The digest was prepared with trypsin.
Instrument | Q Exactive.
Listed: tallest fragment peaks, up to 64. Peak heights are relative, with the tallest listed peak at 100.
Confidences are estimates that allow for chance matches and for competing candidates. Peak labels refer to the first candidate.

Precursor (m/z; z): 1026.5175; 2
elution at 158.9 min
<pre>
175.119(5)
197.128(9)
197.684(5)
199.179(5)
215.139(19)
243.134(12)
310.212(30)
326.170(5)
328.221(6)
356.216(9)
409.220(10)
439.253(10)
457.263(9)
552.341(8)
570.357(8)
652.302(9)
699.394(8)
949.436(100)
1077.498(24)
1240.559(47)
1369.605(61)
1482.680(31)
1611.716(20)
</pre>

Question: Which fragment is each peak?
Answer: 175.119 is y1 | 409.220 is y3 | 652.302 is y6 | 949.436 is y9 | 1077.498 is y10 | 1240.559 is y11 | 1369.605 is y12 | 1482.680 is y13 | 1611.716 is y14 | 215.139 is b2 | 328.221 is b3 | 570.357 is b5 | 197.128 is b2-H2O | 310.212 is b3-H2O | 552.341 is b5-H2O | 243.134 is LE internal | 356.216 is LLE internal | 457.263 is TLLE internal

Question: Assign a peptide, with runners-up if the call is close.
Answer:
  LTLLEIEYQPEAAGDYAR (confidence 99%)